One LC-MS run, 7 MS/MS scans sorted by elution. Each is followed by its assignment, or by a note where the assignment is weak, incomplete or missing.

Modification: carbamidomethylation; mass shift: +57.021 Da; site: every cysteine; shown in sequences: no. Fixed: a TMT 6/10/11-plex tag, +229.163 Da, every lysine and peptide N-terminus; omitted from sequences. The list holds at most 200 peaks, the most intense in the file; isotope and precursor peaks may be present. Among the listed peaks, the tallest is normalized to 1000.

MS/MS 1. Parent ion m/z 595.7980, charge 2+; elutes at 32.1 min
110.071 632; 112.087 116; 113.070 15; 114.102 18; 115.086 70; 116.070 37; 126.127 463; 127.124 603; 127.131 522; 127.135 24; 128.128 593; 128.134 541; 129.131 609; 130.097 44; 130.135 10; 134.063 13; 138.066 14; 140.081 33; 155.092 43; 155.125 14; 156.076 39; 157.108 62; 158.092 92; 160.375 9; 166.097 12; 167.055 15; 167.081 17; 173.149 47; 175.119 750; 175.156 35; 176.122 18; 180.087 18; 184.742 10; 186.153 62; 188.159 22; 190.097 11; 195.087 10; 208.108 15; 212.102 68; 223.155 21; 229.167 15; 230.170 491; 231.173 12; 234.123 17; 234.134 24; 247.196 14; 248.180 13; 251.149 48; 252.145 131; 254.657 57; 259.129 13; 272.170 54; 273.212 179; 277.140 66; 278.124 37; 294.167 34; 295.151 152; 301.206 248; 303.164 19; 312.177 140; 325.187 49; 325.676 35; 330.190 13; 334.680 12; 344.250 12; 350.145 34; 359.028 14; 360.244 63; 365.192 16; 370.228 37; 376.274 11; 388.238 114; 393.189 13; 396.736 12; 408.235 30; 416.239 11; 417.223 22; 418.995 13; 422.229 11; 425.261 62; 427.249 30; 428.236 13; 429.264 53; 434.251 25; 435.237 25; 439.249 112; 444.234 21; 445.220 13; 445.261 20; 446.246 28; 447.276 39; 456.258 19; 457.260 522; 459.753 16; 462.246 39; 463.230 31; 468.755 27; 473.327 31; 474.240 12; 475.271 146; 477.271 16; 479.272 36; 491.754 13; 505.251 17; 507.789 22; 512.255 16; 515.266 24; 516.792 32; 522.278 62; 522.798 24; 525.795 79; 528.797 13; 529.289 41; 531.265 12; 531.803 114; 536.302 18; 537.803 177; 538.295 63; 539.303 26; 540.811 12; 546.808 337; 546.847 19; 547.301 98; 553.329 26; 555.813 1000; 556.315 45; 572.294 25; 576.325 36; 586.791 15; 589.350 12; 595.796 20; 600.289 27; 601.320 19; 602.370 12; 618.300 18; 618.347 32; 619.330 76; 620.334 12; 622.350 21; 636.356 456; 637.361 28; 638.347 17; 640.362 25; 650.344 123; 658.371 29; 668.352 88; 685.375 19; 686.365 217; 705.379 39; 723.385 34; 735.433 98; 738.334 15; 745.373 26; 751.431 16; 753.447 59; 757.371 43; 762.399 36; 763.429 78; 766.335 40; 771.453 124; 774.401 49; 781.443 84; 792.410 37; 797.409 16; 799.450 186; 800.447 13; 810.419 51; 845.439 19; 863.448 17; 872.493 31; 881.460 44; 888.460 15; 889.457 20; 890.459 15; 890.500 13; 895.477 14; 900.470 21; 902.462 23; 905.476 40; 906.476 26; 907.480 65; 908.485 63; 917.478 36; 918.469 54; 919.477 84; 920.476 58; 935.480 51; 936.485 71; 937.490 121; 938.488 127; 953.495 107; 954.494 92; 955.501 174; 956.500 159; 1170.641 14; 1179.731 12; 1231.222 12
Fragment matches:
110.071	immonium H
112.087	immonium R-NH3
126.127	reporter ion
127.124	reporter ion
127.131	reporter ion
127.135	reporter ion
128.128	reporter ion
128.134	reporter ion
129.131	reporter ion
130.135	reporter ion
157.108	y1-H2O
158.092	y1-NH3
175.119	y1
176.122	y1 iso1
212.102	internal PN
223.155	internal LH-CO
230.170	tag ion
231.173	tag ion iso1
251.149	internal LH
273.212	a1
294.167	y2-H2O
295.151	y2-NH3
301.206	b1
312.177	y2
325.187	internal PNL
360.244	a2
365.192	internal NLH
370.228	b2-H2O
388.238	b2
408.235	y3-NH3
425.261	y3
457.260	b3-H3PO4
459.753	b7-H3PO4^2
462.246	internal PNLH
522.278	y4-NH3
546.808	parent-H3PO4^2
586.791	parent-H2O^2
595.796	parent^2
619.330	y5-NH3
620.334	y5-NH3 iso1
636.356	y5
637.361	y5 iso1
668.352	b5-H3PO4
705.379	y6-H3PO4
738.334	a5
766.335	b5
781.443	b6-H3PO4
792.410	y7-H3PO4
Rank 1: ASS[Phospho]PNLHR [98%]
PTMs: phosphorylation on S3
Precursor mass error: +0.6 ppm
Protein: Serine/threonine-protein kinase Nek3 (NEK3, P51956)

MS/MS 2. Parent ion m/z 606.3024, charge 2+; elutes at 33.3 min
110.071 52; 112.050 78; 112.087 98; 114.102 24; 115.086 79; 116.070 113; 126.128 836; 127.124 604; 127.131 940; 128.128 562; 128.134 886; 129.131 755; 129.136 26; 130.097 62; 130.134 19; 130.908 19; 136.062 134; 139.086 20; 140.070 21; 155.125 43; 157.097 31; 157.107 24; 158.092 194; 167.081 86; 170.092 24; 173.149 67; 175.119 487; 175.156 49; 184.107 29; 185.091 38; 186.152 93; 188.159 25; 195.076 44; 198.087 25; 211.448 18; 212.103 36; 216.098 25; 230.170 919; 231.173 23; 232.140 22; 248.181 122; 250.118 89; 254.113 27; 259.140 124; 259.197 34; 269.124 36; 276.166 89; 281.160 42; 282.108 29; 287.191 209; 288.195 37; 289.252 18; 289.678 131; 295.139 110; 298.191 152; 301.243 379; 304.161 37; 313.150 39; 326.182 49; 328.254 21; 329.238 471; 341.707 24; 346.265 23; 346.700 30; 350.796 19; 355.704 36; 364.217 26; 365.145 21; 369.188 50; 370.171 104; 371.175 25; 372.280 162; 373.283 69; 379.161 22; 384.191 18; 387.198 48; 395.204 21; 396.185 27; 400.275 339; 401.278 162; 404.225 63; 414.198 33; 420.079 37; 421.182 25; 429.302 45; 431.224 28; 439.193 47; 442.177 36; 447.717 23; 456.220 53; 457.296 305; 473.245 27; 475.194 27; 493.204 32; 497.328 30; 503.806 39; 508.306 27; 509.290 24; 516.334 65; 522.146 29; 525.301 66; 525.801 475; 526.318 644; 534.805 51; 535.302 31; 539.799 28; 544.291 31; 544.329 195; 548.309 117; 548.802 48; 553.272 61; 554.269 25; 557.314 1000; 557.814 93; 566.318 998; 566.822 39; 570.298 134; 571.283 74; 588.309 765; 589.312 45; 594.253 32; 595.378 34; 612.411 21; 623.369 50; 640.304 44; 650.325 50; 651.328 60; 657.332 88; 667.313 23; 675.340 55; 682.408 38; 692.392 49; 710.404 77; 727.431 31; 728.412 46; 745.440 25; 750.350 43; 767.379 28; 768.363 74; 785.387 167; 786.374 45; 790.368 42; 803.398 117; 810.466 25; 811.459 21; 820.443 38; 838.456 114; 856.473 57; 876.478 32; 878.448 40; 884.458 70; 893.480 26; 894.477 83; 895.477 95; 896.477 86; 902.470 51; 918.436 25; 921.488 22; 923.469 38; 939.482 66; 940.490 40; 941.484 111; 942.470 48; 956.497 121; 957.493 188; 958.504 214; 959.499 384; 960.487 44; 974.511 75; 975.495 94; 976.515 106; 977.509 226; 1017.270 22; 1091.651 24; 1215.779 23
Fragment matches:
112.087	immonium R-NH3
126.128	reporter ion
127.124	reporter ion
127.131	reporter ion
128.128	reporter ion
128.134	reporter ion
129.131	reporter ion
129.136	reporter ion
130.134	reporter ion
157.107	y1-H2O
158.092	y1-NH3
175.119	y1
230.170	tag ion
231.173	tag ion iso1
259.140	y2-NH3
276.166	y2
295.139	internal PSQ-H2O
301.243	a1
313.150	internal PSQ
329.238	b1
387.198	y3-NH3
404.225	y3
414.198	internal PSQT
429.302	a2
457.296	b2
473.245	y4-H2O
526.318	b3-H3PO4
557.314	parent-H3PO4^2
557.814	parent-H3PO4^2 iso1
570.298	y5-H2O
571.283	y5-NH3
588.309	y5
589.312	y5 iso1
623.369	b4-H3PO4
657.332	y6-H3PO4
710.404	b5-H3PO4
785.387	y7-H3PO4
790.368	b5-H2O
838.456	b6-H3PO4
Rank 1: VQS[Phospho]PSQTR [99%]
PTMs: phosphorylation on S3
Precursor mass error: -0.6 ppm
Protein: Nucleosome-remodeling factor subunit BPTF (BPTF, Q12830)

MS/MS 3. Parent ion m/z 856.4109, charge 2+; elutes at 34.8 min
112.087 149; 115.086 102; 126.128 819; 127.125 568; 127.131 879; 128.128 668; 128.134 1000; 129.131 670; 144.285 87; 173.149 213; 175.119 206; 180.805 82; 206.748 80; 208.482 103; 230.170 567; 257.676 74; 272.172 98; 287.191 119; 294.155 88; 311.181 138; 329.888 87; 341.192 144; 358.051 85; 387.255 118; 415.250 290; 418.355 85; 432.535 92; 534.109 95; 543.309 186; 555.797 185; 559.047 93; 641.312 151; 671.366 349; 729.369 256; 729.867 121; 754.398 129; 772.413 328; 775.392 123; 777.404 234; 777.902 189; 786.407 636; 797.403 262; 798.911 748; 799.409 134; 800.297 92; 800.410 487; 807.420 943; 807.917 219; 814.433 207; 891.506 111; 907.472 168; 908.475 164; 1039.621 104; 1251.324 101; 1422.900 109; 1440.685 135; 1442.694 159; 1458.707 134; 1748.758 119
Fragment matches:
112.087	immonium R-NH3
126.128	reporter ion
127.125	reporter ion
127.131	reporter ion
128.128	reporter ion
128.134	reporter ion
129.131	reporter ion
175.119	y1
230.170	tag ion
287.191	b1
311.181	internal PGR
341.192	y3-H3PO4
387.255	a2
415.250	b2
543.309	b3
555.797	b8^2
671.366	b4
772.413	a5
800.410	b5
807.420	parent-H3PO4^2
807.917	parent-H3PO4^2 iso1
814.433	y7-H3PO4
Rank 1: GQQQEPGRYPS[Phospho]R [99%]
PTMs: phosphorylation on S11
Precursor mass error: +1.8 ppm
Protein: Bromodomain adjacent to zinc finger domain protein 1A (BAZ1A, Q9NRL2)

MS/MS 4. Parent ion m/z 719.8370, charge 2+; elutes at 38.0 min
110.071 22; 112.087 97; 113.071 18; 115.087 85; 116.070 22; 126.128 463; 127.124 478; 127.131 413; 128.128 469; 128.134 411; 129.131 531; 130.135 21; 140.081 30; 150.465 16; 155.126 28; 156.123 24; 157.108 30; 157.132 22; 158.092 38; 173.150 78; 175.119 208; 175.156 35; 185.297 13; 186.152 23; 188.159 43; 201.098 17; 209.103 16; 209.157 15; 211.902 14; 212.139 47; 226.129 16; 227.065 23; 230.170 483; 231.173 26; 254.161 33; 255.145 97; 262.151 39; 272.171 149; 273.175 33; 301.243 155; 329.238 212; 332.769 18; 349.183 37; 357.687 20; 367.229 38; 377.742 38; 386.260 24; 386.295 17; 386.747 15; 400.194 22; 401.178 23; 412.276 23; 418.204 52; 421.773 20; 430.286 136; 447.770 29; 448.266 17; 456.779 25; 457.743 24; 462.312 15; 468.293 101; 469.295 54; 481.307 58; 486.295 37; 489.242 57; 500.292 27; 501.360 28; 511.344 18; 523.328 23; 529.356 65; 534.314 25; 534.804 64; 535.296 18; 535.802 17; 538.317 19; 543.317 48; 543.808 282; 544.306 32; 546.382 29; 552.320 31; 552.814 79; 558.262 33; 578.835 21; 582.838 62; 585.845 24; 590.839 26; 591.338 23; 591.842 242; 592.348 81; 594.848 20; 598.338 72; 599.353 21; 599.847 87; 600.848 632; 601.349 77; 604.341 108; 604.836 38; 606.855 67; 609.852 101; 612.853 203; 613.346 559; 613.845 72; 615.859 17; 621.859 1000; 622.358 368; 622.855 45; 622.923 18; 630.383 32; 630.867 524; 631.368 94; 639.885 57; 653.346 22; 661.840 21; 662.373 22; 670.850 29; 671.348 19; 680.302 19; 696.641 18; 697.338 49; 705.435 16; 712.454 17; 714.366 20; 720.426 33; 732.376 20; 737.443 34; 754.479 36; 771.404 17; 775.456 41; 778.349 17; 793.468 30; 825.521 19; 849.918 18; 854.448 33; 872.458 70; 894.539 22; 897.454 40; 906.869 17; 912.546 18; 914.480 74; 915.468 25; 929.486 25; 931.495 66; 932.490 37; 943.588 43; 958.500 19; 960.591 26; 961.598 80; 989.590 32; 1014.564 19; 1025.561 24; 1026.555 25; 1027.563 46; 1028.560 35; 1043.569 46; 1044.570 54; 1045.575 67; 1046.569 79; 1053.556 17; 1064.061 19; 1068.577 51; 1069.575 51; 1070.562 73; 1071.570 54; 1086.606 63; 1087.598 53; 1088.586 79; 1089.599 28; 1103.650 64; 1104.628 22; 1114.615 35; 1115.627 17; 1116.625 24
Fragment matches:
112.087	immonium R-NH3
126.128	reporter ion
127.124	reporter ion
127.131	reporter ion
128.128	reporter ion
128.134	reporter ion
129.131	reporter ion
130.135	reporter ion
157.108	y1-H2O
158.092	y1-NH3
175.119	y1
230.170	tag ion
231.173	tag ion iso1
262.151	y2
301.243	a1
329.238	b1
349.183	y3
377.742	b5-H3PO4^2
412.276	b2-H2O
418.204	y4-H3PO4
430.286	b2
489.242	y5-H3PO4
501.360	a3
511.344	b3-H2O
529.356	b3
670.850	parent-H3PO4^2
671.348	parent-H3PO4^2 iso1
754.479	b5-H3PO4
825.521	b6-H3PO4
Rank 1: VTVS[Phospho]RAS[Phospho]SSR [55%]; alternatively VTVS[Phospho]RASS[Phospho]SR [25%]; alternatively VTVS[Phospho]RASSS[Phospho]R [10%]
Protein: Lamin-B1 (LMNB1, P20700)

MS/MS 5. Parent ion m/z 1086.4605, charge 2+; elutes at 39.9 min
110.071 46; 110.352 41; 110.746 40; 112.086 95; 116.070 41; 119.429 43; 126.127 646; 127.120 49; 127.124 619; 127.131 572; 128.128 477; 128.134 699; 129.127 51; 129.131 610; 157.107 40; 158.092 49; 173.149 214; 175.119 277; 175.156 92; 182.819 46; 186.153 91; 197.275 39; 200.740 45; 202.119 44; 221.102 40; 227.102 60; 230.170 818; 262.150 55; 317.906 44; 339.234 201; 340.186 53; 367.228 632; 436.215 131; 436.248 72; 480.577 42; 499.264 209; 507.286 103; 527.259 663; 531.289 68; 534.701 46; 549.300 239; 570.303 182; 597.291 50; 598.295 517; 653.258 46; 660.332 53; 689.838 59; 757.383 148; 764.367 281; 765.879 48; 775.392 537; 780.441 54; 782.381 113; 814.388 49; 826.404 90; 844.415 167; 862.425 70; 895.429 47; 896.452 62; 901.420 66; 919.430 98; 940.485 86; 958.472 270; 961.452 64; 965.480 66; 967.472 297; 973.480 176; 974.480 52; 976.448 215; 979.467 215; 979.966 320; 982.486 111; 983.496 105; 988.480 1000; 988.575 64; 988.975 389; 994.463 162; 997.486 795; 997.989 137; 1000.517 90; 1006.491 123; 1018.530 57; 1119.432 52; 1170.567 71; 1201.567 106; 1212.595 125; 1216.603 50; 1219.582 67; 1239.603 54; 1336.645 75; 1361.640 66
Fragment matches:
110.071	immonium H
112.086	immonium R-NH3
126.127	reporter ion
127.120	reporter ion
127.124	reporter ion
127.131	reporter ion
128.128	reporter ion
128.134	reporter ion
129.127	reporter ion
129.131	reporter ion
157.107	y1-H2O
158.092	y1-NH3
175.119	y1
230.170	tag ion
262.150	y2
339.234	a1
340.186	internal PEL
367.228	b1
436.215	y4
499.264	a2
527.259	b2
531.289	y5-H2O
549.300	y5
570.303	a3
598.295	b3
660.332	y6-H2O
757.383	y7-H2O
764.367	b5-H3PO4
775.392	y7
844.415	y8-H3PO4
976.448	b7-H3PO4
1000.517	y9-H3PO4
1212.595	y11-H3PO4
Rank 1: HCAPS[Phospho]PDRS[Phospho]PELSSSR [98%]
PTMs: phosphorylation on S5 and phosphorylation on S9
Precursor mass error: -0.3 ppm
Protein: RNA-binding protein 15 (RBM15, Q96T37)

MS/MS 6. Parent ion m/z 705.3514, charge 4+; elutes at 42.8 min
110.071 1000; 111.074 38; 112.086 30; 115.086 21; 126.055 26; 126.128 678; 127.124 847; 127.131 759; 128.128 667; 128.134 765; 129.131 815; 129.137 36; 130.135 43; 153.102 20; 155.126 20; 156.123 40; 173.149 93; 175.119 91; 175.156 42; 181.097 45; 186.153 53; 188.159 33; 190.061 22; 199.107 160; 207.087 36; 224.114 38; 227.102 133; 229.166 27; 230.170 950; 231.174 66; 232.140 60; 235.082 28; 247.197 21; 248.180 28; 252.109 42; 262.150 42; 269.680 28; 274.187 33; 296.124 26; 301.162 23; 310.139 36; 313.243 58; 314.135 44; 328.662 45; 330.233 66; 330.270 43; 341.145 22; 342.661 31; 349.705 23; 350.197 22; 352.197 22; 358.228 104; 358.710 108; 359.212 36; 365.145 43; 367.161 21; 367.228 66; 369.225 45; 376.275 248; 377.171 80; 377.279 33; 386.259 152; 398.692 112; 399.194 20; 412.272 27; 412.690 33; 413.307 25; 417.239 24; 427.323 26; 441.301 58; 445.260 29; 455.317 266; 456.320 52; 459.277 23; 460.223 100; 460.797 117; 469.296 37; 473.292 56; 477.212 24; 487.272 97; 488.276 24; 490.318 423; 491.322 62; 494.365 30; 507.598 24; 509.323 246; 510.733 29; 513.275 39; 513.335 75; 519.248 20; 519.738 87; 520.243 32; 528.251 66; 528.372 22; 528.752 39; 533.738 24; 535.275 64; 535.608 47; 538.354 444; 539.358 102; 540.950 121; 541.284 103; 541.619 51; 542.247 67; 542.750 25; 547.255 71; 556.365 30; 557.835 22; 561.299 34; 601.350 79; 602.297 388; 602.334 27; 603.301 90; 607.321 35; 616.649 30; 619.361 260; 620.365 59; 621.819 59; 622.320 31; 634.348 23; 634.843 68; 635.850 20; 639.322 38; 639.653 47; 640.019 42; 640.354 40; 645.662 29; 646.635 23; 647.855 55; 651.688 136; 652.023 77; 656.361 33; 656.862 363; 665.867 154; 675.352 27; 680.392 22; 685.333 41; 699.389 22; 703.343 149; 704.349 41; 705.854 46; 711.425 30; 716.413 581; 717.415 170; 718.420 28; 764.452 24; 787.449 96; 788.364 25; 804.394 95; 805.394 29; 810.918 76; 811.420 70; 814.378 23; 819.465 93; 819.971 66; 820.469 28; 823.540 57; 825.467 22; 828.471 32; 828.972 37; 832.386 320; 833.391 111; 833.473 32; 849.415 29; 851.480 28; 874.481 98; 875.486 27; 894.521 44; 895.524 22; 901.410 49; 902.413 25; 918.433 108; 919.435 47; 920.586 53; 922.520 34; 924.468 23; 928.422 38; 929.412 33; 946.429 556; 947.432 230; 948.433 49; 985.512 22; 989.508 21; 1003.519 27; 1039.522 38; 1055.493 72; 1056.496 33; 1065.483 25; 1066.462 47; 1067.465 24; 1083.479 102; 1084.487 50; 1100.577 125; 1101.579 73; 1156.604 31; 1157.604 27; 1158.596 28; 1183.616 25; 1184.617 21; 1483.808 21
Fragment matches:
110.071	immonium H
111.074	immonium H iso1
126.128	reporter ion
127.124	reporter ion
127.131	reporter ion
128.128	reporter ion
128.134	reporter ion
129.131	reporter ion
129.137	reporter ion
130.135	reporter ion
199.107	internal PE-CO
224.114	internal NH-CO
227.102	internal PE
230.170	tag ion
231.174	tag ion iso1
252.109	internal NH
296.124	internal PES-H2O
314.135	internal PES
330.233	a1
341.145	internal PEN
349.705	y4-H2O^2
350.197	y4-NH3^2
358.228	b1
358.710	y4^2
359.212	y4^2 iso1
376.275	y1
377.279	y1 iso1
427.323	internal PK-CO
455.317	internal PK
456.320	internal PK iso1
459.277	a2
473.292	y2-NH3
487.272	b2
488.276	b2 iso1
490.318	y2
491.322	y2 iso1
513.275	b9^3
533.738	b7-NH3^2
542.247	b7^2
542.750	b7^2 iso1
601.350	y3-H2O
602.297	b3
602.334	y3-NH3
603.301	b3 iso1
619.361	y3
620.365	y3 iso1
675.352	a4
685.333	b4-H2O
699.389	y4-NH3
703.343	b4
704.349	b4 iso1
716.413	y4
717.415	y4 iso1
718.420	y4 iso2
787.449	y5
804.394	a5
805.394	a5 iso1
810.918	b10-H3PO4^2
811.420	b10-H3PO4^2 iso1
814.378	b5-H2O
819.465	y11-H3PO4^2
819.971	y11-H3PO4^2 iso1
820.469	y11-H3PO4^2 iso2
832.386	b5
833.391	b5 iso1
874.481	y6
875.486	y6 iso1
918.433	a6
919.435	a6 iso1
928.422	b6-H2O
929.412	b6-NH3
946.429	b6
947.432	b6 iso1
948.433	b6 iso2
985.512	y7-H2O
1003.519	y7
1055.493	a7
1056.496	a7 iso1
1065.483	b7-H2O
1066.462	b7-NH3
1067.465	b7-NH3 iso1
1083.479	b7
1084.487	b7 iso1
1100.577	y8
1101.579	y8 iso1
1183.616	y9-H3PO4
1184.617	y9-H3PO4 iso1
Rank 1: QEDTENHPKT[Phospho]PESAPENK [99%]
PTMs: phosphorylation on T10
Precursor mass error: -0.9 ppm
Protein: Msx2-interacting protein (SPEN, Q96T58)

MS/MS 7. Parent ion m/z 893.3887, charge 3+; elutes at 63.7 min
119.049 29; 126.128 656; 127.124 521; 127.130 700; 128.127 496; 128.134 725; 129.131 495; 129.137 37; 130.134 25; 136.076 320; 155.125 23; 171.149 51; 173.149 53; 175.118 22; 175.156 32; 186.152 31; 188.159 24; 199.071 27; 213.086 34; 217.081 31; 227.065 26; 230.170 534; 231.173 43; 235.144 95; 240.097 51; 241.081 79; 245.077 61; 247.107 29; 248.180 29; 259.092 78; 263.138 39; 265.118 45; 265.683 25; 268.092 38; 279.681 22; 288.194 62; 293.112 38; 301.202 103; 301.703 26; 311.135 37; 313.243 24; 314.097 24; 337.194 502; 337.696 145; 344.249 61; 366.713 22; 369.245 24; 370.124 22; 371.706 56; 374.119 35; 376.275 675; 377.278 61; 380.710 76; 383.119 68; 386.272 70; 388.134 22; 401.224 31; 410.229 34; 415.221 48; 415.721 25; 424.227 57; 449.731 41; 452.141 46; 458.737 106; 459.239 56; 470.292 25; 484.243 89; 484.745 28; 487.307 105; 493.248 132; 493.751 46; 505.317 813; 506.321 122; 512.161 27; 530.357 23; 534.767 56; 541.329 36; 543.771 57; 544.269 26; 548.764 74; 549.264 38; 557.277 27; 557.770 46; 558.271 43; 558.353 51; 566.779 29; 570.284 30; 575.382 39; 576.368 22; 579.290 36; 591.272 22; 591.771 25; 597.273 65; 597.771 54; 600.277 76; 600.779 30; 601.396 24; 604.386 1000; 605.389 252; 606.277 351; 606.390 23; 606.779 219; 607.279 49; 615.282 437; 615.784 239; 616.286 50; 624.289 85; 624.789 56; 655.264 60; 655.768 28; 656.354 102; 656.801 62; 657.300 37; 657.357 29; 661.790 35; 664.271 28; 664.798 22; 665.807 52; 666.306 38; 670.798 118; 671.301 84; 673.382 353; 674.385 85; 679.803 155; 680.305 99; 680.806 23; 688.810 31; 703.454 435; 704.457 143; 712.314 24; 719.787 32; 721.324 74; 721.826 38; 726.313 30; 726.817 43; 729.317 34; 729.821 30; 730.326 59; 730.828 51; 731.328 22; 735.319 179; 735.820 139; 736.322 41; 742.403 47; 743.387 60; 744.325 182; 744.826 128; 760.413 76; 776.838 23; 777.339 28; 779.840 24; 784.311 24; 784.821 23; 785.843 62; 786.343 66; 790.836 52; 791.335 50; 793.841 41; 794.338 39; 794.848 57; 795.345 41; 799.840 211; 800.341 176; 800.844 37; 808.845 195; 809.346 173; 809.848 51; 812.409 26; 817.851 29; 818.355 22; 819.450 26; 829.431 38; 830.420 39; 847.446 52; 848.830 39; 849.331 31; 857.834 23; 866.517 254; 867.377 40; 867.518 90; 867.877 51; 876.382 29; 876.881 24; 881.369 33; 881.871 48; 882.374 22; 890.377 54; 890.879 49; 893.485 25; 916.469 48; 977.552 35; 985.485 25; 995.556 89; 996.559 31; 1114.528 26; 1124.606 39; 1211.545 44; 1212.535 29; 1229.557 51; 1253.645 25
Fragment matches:
126.128	reporter ion
127.124	reporter ion
127.130	reporter ion
128.127	reporter ion
128.134	reporter ion
129.131	reporter ion
129.137	reporter ion
130.134	reporter ion
136.076	immonium Y
217.081	internal ED-CO
227.065	internal ED-H2O
230.170	tag ion
231.173	tag ion iso1
235.144	internal YV-CO
241.081	internal EE-H2O
245.077	internal ED
259.092	internal EE
263.138	internal YV
265.118	internal EY-CO
279.681	b3^2
293.112	internal EY
337.194	b4^2
337.696	b4^2 iso1
370.124	internal EEE-H2O
371.706	b5-H2O^2
374.119	internal EDE
376.275	y1
377.278	y1 iso1
380.710	b5^2
386.272	b1
388.134	internal EEE
415.221	b6-H2O^2
415.721	b6-H2O^2 iso1
424.227	b6^2
458.737	b7-H3PO4^2
459.239	b7-H3PO4^2 iso1
470.292	b2-NH3
487.307	y2-H2O
505.317	y2
506.321	y2 iso1
530.357	a3
541.329	b3-NH3
558.353	b3
604.386	y3
605.389	y3 iso1
606.390	y3 iso2
656.354	b4-NH3
657.357	b4-NH3 iso1
664.271	b10-H3PO4^2
673.382	b4
674.385	b4 iso1
703.454	y4
704.457	y4 iso1
742.403	b5-H2O
743.387	b5-NH3
760.413	b5
819.450	a6
829.431	b6-H2O
830.420	b6-NH3
847.446	b6
857.834	b13-H3PO4^2
866.517	y5
867.377	y12-H3PO4^2
867.518	y5 iso1
867.877	y12-H3PO4^2 iso1
916.469	b7-H3PO4
977.552	y6-H2O
995.556	y6
996.559	y6 iso1
1124.606	y7
1253.645	y8
Rank 1: RTADSSS[Phospho]S[Phospho]EDEEEYVVEK [98%]
PTMs: phosphorylation on S7 and phosphorylation on S8
Precursor mass error: -0.3 ppm
Protein: Chromobox protein homolog 5 (CBX5, P45973)

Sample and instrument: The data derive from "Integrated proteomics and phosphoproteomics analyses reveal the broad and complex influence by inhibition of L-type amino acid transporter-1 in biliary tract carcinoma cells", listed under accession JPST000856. Organism(s): Homo sapiens. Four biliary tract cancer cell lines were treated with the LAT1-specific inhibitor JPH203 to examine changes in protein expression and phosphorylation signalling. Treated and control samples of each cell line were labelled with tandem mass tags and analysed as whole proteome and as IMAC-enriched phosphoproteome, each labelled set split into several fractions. Conditions of this sample: strain: KKU-055; material: biliary tract cancer cells; extract: IMAC phosphopeptide enrichment. The proteins underwent trypsin digestion. Analysis was carried out on Q Exactive.